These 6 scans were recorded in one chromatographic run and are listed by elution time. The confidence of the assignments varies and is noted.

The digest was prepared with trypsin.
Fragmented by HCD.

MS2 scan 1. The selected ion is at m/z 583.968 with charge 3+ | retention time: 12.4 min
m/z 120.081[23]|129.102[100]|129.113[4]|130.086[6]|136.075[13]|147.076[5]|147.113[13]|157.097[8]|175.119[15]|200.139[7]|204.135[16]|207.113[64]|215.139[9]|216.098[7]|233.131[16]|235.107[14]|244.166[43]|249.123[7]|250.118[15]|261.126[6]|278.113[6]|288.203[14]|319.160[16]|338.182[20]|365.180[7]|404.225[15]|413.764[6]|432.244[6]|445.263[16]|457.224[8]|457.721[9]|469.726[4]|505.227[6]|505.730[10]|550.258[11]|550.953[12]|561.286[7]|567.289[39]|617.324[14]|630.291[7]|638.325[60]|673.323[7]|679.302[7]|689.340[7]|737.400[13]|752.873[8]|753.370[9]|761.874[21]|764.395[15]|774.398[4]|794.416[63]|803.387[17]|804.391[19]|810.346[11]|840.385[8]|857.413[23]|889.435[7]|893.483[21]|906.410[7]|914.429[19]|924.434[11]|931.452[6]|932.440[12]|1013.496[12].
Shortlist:
1) AKVNN(deam)NSQVGVAYTQR [very weak, 35%]
2) AKVN(deam)NNSQVGVAYTQR [very weak, 30%]
3) AKVNNN(deam)SQVGVAYTQR [very weak, 25%]
The site of the modification is ambiguous.
Neutral mass: 1748.882 Da
Explained peaks for the leading candidate: 794.42 -> y7, 638.33 -> y5, 567.29 -> y4, 857.41 -> b8, 893.48 -> y8, 404.23 -> y3, 175.12 -> y1, 136.08 -> imm. Y, 737.40 -> y6, 1013.50 -> b10, 550.26 -> y4-NH3, 840.39 -> b8-NH3, 200.14 -> b2, 365.18 -> b7 2+, 129.11 -> imm. R

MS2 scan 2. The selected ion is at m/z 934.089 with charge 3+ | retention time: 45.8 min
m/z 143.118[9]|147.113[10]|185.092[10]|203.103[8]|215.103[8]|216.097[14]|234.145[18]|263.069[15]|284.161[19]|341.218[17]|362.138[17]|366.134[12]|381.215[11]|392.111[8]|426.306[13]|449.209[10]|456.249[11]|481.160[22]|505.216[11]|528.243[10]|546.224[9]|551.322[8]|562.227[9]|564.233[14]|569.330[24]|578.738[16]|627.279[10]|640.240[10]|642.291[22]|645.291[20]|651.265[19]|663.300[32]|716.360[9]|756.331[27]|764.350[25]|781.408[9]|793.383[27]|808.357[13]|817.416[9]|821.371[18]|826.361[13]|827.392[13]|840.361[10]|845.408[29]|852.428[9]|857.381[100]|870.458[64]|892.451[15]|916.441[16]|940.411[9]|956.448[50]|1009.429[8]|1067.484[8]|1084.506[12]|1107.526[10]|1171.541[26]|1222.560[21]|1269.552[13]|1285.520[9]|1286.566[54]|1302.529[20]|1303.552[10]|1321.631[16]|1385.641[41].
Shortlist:
1) TTVM(diox)DVYNSMAGIVDSQVTNNM(ox)FSK [weak, 50%]
2) TTVMDVYNSM(diox)AGIVDSQVTNNM(ox)FSK [very weak, 35%]
The site of the modification is ambiguous.
Neutral mass: 2799.245 Da
Explained peaks for the leading candidate: 857.38 -> y7, 1286.57 -> y11, 956.45 -> y8, 1385.64 -> y12, 793.38 -> y7-CH4SO, 756.33 -> y6, 1171.54 -> y10, 642.29 -> y5, 1302.53 -> b12, 284.16 -> b3-H2O, 234.15 -> y2, 341.22 -> int(AGIV), 1321.63 -> y12-CH4SO, 892.45 -> y8-CH4SO, 216.10 -> int(SQ), 1269.55 -> y11-NH3, 1084.51 -> y9, 381.22 -> y3, 147.11 -> y1, 185.09 -> b2-H2O, 528.24 -> y4, 840.36 -> y7-NH3, 1285.52 -> b12-NH3, 203.10 -> b2, 215.10 -> int(DV), 1067.48 -> y9-NH3

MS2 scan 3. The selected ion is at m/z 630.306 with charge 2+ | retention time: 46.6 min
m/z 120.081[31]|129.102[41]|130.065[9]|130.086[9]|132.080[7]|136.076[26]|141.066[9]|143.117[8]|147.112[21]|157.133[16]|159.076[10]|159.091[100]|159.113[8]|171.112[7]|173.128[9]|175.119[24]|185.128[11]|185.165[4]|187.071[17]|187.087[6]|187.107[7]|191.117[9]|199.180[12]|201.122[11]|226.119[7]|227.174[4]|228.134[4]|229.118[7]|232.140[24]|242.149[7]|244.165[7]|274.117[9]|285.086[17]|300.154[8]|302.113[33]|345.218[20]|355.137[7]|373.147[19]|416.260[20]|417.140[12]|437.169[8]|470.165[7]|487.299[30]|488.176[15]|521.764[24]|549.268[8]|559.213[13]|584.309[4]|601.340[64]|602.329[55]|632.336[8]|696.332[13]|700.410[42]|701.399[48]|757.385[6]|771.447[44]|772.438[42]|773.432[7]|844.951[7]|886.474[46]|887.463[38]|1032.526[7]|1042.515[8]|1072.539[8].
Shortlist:
1) ADWDAVNAAIGR via the M+1 peak [moderate, 75%]
2) ADWDAVN(deam)AAIGR [very weak, 5%]
3) ADWDAVN(deam)AALGR [very weak, 5%]
Neutral mass: 1258.597 Da (M+1 peak)
Explained peaks for the leading candidate: 159.09 -> imm. W, 601.34 -> y6, 886.47 -> y9, 771.45 -> y8, 700.41 -> y7, 302.11 -> int(DW), 487.30 -> y5, 175.12 -> y1, 232.14 -> y2, 416.26 -> y4, 345.22 -> y3, 373.15 -> b3, 187.07 -> b2, 157.13 -> int(AI-CO), 488.18 -> b4, 559.21 -> b5, 417.14 -> int(DWD), 185.13 -> int(AI), 159.08 -> a2, 274.12 -> int(DW-CO), 1072.54 -> y10, 143.12 -> int(AV-CO), 470.17 -> b4-H2O, 355.14 -> b3-H2O, 242.15 -> int(AIG), 171.11 -> int(AV), 584.31 -> y6-NH3

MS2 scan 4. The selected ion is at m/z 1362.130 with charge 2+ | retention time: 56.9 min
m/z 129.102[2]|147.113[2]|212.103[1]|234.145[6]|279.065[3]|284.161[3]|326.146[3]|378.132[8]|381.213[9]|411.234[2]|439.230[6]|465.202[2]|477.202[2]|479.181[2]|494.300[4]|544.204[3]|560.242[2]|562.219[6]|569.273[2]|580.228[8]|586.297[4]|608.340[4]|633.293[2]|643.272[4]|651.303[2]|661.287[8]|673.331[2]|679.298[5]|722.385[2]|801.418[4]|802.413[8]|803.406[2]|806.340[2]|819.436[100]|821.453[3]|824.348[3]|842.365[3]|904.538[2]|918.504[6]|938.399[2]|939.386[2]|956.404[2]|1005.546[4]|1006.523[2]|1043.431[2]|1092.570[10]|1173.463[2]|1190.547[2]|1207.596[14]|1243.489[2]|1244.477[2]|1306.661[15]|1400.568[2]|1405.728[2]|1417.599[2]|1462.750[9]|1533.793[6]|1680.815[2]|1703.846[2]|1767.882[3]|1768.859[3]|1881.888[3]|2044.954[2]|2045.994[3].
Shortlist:
1) TTVM(diox)DVYNSM(ox)AGVVDSSVPNNLFSK [strong, 90%]
Explained intensity: 88%
Neutral mass: 2722.245 Da
Explained peaks: 819.44 -> y7, 1306.66 -> y12, 1207.60 -> y11, 1092.57 -> y10, 1462.75 -> y14, 381.21 -> y3, 580.23 -> b5, 802.41 -> y7-NH3, 378.13 -> int(VM(diox)D), 661.29 -> b6-H2O, 918.50 -> y8, 562.22 -> b5-H2O, 1533.79 -> y15, 439.23 -> int(PNNL), 234.15 -> y2, 679.30 -> b6, 494.30 -> y4, 586.30 -> int(PNNLF), 608.34 -> y5, 1005.55 -> y9, 801.42 -> y7-H2O, 284.16 -> b3-H2O, 824.35 -> b7-H2O, 842.37 -> b7, 326.15 -> int(PNN), 1881.89 -> y18, 279.07 -> int(M(diox)D), 651.30 -> a6, 479.18 -> int(TVM(diox)D), 465.20 -> b4, 477.20 -> int(VM(diox)DV), 939.39 -> b8-NH3, 1405.73 -> y13, 2044.95 -> y19, 129.10 -> y1-H2O, 673.33 -> int(PNNLFS), 1244.48 -> b11-NH3, 1417.60 -> b13, 1680.82 -> y16, 147.11 -> y1, 1043.43 -> b9, 1400.57 -> b13-NH3, 722.39 -> y6, 1243.49 -> b11-H2O, 938.40 -> b8-H2O, 956.40 -> b8, 212.10 -> int(PN)

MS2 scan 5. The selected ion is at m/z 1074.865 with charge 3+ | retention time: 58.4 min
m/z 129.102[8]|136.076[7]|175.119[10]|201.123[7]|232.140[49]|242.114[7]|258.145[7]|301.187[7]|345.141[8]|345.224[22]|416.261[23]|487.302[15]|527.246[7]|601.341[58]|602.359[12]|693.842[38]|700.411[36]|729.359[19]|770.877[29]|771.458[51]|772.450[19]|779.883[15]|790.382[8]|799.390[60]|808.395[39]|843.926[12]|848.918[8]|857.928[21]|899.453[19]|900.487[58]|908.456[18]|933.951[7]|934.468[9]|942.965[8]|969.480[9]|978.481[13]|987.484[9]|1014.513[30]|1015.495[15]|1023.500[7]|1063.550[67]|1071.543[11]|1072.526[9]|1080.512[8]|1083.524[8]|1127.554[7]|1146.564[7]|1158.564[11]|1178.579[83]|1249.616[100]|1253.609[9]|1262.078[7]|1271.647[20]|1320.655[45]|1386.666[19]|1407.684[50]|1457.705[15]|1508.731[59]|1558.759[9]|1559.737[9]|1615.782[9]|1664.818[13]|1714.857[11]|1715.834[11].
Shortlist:
1) AAAEAHHKAIGSIDAS(fo)GVTSAADYEAVNAAIGR [very weak, 35%]
2) AAAEAHHKAIGS(fo)IDASGVTSAADYEAVNAAIGR [very weak, 30%]
3) AAAEAHHK(fo)AIGSIDASGVTSAADYEAVNAAIGR [very weak, 10%]
The site of the modification is ambiguous.
Neutral mass: 3221.573 Da
Explained peaks for the leading candidate: 1249.62 -> y12, 1178.58 -> y11, 1063.55 -> y10, 799.39 -> b8-NH3, 1508.73 -> y15, 900.49 -> y9, 601.34 -> y6, 1407.68 -> y14, 232.14 -> y2, 1320.66 -> y13, 808.40 -> b17 2+, 700.41 -> y7, 770.88 -> b16-H2O 2+, 416.26 -> y4, 345.22 -> y3, 857.93 -> b18 2+, 899.45 -> b19-H2O 2+, 908.46 -> b19 2+, 779.88 -> b16 2+, 487.30 -> y5, 978.48 -> b21-H2O 2+, 1664.82 -> y17, 1714.86 -> b18, 175.12 -> y1, 1558.76 -> b16, 987.48 -> b21 2+, 1615.78 -> b17, 942.97 -> b20-H2O 2+, 345.14 -> int(SAAD), 1083.52 -> y22 2+, 848.92 -> b18-H2O 2+, 1080.51 -> b23 2+, 258.15 -> int(IGS), 1262.08 -> b26 2+, 201.12 -> int(SI), 136.08 -> imm. Y, 1127.55 -> b12-NH3

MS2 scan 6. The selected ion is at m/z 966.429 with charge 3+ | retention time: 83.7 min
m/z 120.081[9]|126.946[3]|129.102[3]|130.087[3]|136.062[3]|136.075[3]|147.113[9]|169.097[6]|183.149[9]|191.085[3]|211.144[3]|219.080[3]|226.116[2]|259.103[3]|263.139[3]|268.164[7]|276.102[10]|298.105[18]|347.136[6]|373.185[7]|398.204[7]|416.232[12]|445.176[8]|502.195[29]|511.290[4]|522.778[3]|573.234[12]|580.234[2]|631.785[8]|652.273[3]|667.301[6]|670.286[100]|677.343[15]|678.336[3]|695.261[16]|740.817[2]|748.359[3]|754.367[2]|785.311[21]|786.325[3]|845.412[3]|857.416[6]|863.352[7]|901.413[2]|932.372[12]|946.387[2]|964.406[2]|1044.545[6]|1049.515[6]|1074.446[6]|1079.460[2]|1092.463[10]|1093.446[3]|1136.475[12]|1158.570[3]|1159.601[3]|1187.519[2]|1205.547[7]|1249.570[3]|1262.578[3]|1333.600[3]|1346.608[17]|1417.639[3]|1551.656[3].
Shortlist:
1) GGGSSSFDPATQIGAM(ox)APLGFFDPAGFC(triox)K [strong, 90%]
Explained intensity: 79%
Neutral mass: 2896.265 Da
Explained peaks: 670.29 -> y6, 502.20 -> y4, 785.31 -> y7, 298.11 -> y2, 1346.61 -> y12, 695.26 -> b8, 932.37 -> y8, 1136.48 -> y10, 573.23 -> y5, 1092.46 -> b12, 276.10 -> int(GAM(ox)), 120.08 -> imm. F, 147.11 -> y1, 183.15 -> int(PL-CO), 445.18 -> y3, 373.19 -> int(PAGF), 863.35 -> b10, 1205.55 -> b13, 268.16 -> int(PLG), 398.20 -> int(PATQ), 1074.45 -> b12-H2O, 347.14 -> int(GAM(ox)A), 169.10 -> int(PA), 511.29 -> int(PATQI), 1417.64 -> y13, 191.09 -> int(AM(ox)-CO), 211.14 -> int(PL), 219.08 -> int(AM(ox)), 1262.58 -> b14, 1333.60 -> b15, 259.10 -> b4, 1249.57 -> y11, 1551.66 -> b17, 130.09 -> y1-NH3, 129.10 -> y1-H2O, 964.41 -> b11, 1187.52 -> b13-H2O, 580.23 -> b7, 946.39 -> b11-H2O, 226.12 -> int(PAG), 1079.46 -> y9